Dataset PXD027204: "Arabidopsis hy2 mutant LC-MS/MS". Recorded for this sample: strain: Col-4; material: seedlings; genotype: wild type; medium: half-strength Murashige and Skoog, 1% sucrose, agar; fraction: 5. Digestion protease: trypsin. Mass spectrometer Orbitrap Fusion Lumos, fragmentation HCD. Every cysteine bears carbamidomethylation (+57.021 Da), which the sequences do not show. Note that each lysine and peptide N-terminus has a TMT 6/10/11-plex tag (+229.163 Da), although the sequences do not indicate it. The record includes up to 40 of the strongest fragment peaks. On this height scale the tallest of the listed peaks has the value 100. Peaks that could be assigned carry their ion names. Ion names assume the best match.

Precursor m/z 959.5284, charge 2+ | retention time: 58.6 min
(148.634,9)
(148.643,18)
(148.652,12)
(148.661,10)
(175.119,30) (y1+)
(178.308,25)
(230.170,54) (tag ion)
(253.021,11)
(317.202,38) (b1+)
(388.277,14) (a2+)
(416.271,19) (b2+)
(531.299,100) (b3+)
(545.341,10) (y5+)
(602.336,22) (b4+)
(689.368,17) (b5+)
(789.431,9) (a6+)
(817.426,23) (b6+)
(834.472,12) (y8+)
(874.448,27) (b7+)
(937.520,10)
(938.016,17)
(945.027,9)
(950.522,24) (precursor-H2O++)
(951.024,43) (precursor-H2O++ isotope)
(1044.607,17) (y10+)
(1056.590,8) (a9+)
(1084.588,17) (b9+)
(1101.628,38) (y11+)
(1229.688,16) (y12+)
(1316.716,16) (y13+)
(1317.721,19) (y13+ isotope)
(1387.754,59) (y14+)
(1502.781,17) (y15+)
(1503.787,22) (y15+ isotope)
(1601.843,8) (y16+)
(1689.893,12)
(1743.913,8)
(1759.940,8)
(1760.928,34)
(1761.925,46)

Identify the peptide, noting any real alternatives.
SVDASQGPISTTASVIR 0.99

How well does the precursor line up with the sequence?
The calculated m/z comes out at 959.5258, for an error of +2.7 ppm.

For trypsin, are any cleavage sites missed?
The peptide contains none.